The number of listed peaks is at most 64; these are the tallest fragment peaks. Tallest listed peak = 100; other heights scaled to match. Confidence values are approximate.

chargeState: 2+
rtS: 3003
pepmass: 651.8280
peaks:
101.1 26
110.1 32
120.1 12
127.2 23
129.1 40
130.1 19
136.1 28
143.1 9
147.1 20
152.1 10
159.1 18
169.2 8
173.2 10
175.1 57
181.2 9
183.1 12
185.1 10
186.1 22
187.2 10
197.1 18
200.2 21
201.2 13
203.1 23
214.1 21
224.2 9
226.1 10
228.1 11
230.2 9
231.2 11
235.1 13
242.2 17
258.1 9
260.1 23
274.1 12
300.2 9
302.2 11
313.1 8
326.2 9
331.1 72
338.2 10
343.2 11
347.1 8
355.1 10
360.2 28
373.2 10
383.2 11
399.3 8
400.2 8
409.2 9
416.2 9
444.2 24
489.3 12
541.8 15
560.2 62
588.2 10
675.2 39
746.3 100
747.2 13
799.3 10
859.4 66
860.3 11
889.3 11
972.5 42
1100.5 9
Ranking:
1. AMQLIADAEGQR | confident
Molecular formula: C53H91N17O19S; Calculated monoisotopic mass: 1301.6398 Da; Precursor mass error: +1.3 ppm; Share of listed intensity explained: 48%; Backbone bonds with an ion: 8 of 11; Precursor neutral mass: 1301.641 Da; Residues whose order the peaks leave open: A1-M2, G10-R12
Fragment assignments: 175.1: y1 or a2, 185.1: b2-H2O, 203.1: b2, 313.1: b3-H2O, 331.1: b3, 338.2: y6(2+), 343.2: y3-NH3, 360.2: y3, 416.2: a4, 444.2: b4, 489.3: y4, 560.2: y5, 675.2: y6, 746.3: y7, 747.2: y7 isotope, 859.4: y8, 860.3: y8 isotope, 972.5: y9, 1100.5: y10

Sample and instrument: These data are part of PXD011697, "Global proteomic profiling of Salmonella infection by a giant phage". Taxonomy: Salmonella phage SPN3US. Sample details: material: cells; medium: M9CA medium with glucose. The proteins underwent trypsin digestion. Instrument used: Orbitrap Fusion Lumos. Fragment m/z values are accurate only to about 0.5.